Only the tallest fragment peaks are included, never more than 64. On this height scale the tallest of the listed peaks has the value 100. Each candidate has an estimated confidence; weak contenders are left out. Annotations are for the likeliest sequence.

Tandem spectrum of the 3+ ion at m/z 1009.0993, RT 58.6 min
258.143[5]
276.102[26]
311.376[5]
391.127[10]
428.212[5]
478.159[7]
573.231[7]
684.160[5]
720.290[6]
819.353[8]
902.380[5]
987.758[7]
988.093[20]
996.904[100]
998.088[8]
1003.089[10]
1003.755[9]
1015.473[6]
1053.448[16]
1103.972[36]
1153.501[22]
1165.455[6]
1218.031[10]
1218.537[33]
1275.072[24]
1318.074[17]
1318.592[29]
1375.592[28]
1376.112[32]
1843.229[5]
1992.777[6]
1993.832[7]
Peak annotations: 1165.455 y9; 1992.777 y16; 996.904 y16++; 1053.448 y17++; 1103.972 y18++; 1153.501 y19++; 1218.031 y20++; 1318.074 y22++; 276.102 b2; 391.127 b3; 478.159 b4; 720.290 b6; 819.353 b7; 1375.592 b23++; 258.143 y2-H2O; 573.231 b5-H2O; 902.380 b8-H2O; 1015.473 b9-H2O; 1003.089 precursor-H2O+++
Best hit: M[Oxidation]QDSLEVTLPSKQEEEDEEEEEEEK - 90%
PTMs: oxidation on M1
Chemical formula: C122H193N29O58S
Calculated monoisotopic mass: 3024.2765 Da
Explained intensity: 64%
Backbone bonds with an ion: 10 of 24
From protein: Transcription cofactor vestigial-like protein 3 (VGLL3, A8MV65)
Position in protein: 51-75
Taxon: Homo sapiens
Precursor neutral mass: 3024.276 Da
Residues the ladder does not order: M1-Q2, P10-E16, D17-E23, E24-K25

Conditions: Sample source (organism): Homo sapiens. Sample conditions: strain: U2OS; treatment: hydroxyurea; time: 2 h; extract: His10-SUMO-2 conjugate purification (denaturing). The proteins underwent trypsin digestion. MS2 fragmentation method: HCD.